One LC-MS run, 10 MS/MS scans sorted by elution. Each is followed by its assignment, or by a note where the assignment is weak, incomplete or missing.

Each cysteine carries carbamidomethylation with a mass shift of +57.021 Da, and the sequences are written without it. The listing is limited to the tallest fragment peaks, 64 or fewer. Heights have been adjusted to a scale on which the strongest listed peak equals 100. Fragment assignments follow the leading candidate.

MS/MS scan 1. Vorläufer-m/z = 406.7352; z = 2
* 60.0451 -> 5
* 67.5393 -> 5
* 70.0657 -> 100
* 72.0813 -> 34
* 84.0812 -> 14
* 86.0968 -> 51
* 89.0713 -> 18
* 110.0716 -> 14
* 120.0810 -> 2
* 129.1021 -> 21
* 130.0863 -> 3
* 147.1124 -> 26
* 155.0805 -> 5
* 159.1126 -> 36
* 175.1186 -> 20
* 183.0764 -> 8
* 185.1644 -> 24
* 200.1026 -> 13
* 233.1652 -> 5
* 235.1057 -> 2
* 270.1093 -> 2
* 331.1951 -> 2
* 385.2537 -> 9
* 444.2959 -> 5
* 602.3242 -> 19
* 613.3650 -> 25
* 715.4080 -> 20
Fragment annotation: 175.1186: y1 +R, 385.2537: y3 +PL, 613.3650: y5 +EV, 200.1026: b2 +AQ, 183.0764: b2-NH3, 70.0657: imm(P), 72.0813: imm(V), 86.0968: imm(L/I)
Peptide: AQEVPLR, 35%; alternatively PGDVVAVR, 25%
Different peptides fit this precursor.

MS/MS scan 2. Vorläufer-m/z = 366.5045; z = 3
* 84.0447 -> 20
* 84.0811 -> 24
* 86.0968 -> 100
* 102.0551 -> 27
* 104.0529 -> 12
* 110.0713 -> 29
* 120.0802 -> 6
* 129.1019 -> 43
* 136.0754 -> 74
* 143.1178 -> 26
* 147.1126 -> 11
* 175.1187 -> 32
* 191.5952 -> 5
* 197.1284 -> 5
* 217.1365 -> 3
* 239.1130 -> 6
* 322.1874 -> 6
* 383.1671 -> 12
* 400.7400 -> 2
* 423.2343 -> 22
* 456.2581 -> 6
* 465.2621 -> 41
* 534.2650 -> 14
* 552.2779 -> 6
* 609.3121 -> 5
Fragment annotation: 175.1187: y1 +R, 322.1874: y2 +F, 423.2343: y3 +T, 552.2779: y4 +E, 239.1130: b2 +HT, 383.1671: b4 +GS, 534.2650: y4-H2O, 84.0447: imm(E-H2O), 102.0551: imm(E), 110.0713: imm(H), 120.0802: imm(F), 136.0754: imm(Y)
Peptide: HTGSYETFR, 99%
Matched intensity: 47%

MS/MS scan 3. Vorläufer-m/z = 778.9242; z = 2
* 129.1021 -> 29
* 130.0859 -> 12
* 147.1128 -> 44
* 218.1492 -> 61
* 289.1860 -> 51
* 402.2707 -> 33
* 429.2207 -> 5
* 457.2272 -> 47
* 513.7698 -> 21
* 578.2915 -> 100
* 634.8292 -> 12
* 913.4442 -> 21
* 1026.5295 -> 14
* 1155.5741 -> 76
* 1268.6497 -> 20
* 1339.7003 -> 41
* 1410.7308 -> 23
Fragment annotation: 147.1128: y1 +K, 218.1492: y2 +A, 289.1860: y3 +A, 402.2707: y4 +I, 429.2207: b4, 913.4442: b10, 457.2272: b10^2, 1026.5295: b11 +I, 513.7698: b11^2, 1155.5741: b12 +E, 578.2915: b12^2, 1268.6497: b13 +I, 634.8292: b13^2, 1339.7003: b14 +A, 1410.7308: b15 +A, 129.1021: y1-H2O, 130.0859: y1-NH3
Peptide: TGRNPSTGAAIEIAAK, 90%
Matched intensity: 100%

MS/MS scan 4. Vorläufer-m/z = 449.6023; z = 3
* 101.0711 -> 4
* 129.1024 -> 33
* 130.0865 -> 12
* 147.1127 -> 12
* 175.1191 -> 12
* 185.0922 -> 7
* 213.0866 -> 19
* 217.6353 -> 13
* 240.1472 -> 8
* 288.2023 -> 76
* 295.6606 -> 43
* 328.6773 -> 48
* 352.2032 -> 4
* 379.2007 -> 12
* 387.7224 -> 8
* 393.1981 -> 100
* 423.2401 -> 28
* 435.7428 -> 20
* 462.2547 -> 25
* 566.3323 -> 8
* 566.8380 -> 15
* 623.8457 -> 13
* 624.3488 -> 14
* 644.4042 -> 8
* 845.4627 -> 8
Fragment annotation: 147.1127: y1 +K, 644.4042: y6, 462.2547: b4, 295.6606: b5^2 +Q, 352.2032: b6^2 +L, 387.7224: b7^2 +A, 845.4627: b8 +A, 423.2401: b8^2, 129.1024: y1-H2O, 130.0865: y1-NH3, 101.0711: imm(Q)
Peptide: ARPHQLAALIEK, 99%
Matched intensity: 33%

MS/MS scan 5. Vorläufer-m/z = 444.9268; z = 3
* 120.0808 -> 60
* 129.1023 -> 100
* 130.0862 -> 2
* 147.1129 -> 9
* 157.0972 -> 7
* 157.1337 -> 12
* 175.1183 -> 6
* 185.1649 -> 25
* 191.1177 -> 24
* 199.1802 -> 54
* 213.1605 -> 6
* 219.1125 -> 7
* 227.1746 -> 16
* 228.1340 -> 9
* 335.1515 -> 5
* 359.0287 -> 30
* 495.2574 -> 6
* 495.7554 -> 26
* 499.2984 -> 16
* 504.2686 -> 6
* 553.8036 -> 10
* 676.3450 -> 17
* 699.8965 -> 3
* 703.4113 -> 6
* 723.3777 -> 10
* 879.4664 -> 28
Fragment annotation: 147.1129: y1 +K, 723.3777: y6, 879.4664: y8 +GV, 504.2686: y9^2 +Q, 553.8036: y10^2 +V, 227.1746: b2 +LL, 129.1023: y1-H2O, 130.0862: y1-NH3, 495.2574: y9-H2O^2, 495.7554: y9-NH3^2, 199.1802: a2, 157.0972: internal GV, 185.1649: internal LV-CO, 213.1605: internal LV, 228.1340: internal VQ, 120.0808: imm(F)
Peptide: LLVQGVGTRFDK, 90%
Matched intensity: 75%

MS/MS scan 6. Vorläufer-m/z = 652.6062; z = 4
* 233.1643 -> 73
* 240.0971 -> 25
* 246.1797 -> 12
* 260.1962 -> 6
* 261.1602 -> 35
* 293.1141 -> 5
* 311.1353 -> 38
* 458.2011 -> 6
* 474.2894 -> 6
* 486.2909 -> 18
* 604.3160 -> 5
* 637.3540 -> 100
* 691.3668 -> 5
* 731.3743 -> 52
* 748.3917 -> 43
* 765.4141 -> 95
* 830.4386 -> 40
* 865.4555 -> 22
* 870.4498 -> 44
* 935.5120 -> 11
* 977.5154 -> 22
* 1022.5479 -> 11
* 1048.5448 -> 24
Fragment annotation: 246.1797: y2 +VK, 474.2894: y4 +EV, 637.3540: y5 +Y, 765.4141: y6 +Q, 935.5120: y8 +GL, 1022.5479: y9 +S, 261.1602: b2 +FL, 865.4555: b17^2, 748.3917: y6-NH3, 977.5154: b19-NH3^2, 233.1643: a2, 293.1141: internal YE
Peptide: FLEENAKKPGVVTTASGLQYEVVK, 90%
Matched intensity: 62%

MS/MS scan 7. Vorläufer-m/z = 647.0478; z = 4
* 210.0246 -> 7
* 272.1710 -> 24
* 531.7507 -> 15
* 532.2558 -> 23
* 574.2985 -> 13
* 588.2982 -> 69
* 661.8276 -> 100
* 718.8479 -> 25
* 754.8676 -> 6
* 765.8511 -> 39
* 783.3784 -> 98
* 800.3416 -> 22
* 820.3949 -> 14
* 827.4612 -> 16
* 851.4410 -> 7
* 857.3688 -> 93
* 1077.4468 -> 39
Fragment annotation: 272.1710: y2 +PR, 800.3416: y7, 857.3688: y8 +G, 1077.4468: y10 +GY, 531.7507: b9^2, 588.2982: b10^2 +I, 661.8276: b11^2 +F, 754.8676: b12^2 +W, 783.3784: b13^2 +G
Peptide: RREFEEAGSIFWGYGGSSCHPR, 90%
Matched intensity: 76%

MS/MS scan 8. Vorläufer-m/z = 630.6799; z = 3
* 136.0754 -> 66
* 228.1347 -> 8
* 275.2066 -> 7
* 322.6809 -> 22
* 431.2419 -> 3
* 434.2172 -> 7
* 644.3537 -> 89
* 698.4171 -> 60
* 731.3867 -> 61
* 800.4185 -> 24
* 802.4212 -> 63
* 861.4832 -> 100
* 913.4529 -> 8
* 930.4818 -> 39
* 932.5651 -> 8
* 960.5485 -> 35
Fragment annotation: 434.2172: y3 +VCR, 644.3537: y5 +PL, 322.6809: y5^2, 731.3867: y6 +S, 802.4212: y7 +A, 930.4818: y8 +Q, 698.4171: b6, 861.4832: b7 +Y, 431.2419: b7^2, 960.5485: b8 +V, 913.4529: y8-NH3, 228.1347: internal VQ, 136.0754: imm(Y)
Peptide: ERLVTVYVQASPLVCR, 90%
Matched intensity: 93%

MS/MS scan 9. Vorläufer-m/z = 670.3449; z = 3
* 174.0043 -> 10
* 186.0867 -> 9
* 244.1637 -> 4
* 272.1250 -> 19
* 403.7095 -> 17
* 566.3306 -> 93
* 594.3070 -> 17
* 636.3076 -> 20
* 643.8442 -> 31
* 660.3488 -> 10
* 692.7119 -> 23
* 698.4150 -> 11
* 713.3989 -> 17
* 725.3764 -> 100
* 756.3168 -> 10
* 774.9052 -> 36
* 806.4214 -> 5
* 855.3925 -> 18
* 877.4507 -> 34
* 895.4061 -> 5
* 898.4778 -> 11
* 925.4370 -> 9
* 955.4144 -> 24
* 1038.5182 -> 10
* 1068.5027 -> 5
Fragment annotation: 244.1637: y2 +PK, 566.3306: y5 +PPQ, 713.3989: y6 +F, 898.4778: y8 +NA, 636.3076: b6, 806.4214: b8 +IG, 403.7095: b8^2, 877.4507: b9 +A
Peptide: HNAEIAIGAYANAFPPQPK, 90%
Matched intensity: 37%

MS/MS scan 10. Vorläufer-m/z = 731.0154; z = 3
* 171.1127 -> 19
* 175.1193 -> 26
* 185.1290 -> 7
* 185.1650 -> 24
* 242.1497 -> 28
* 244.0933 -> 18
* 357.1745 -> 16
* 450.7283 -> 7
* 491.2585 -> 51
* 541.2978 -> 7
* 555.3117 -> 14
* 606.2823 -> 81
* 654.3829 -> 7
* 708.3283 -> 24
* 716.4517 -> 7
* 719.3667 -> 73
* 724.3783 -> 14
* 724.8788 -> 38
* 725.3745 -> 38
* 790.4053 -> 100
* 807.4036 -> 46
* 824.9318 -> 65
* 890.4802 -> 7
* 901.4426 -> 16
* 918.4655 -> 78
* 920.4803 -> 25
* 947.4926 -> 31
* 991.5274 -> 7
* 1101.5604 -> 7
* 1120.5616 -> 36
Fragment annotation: 175.1193: y1 +R, 491.2585: y4 +TQS, 606.2823: y5 +D, 719.3667: y6 +L, 790.4053: y7 +A, 918.4655: y8 +Q, 171.1127: b2 +GL, 901.4426: y8-NH3, 450.7283: y8-H2O^2, 185.1290: internal AL, 242.1497: internal IQ, 244.0933: internal ADG, 357.1745: internal ADGI
Peptide: GLEASMQEAADGIQALDTQSR, 90%
Matched intensity: 57%

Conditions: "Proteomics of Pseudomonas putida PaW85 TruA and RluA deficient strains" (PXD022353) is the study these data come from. Sample: Pseudomonas putida KT2440. Sample conditions: strain: PaW85 (KT2440 isogenic); material: whole cells; genotype: truA deletion; medium: M9 glucose + casamino acids; time: mid-log phase. Digestion protease: trypsin. Source instrument: LTQ Orbitrap XL.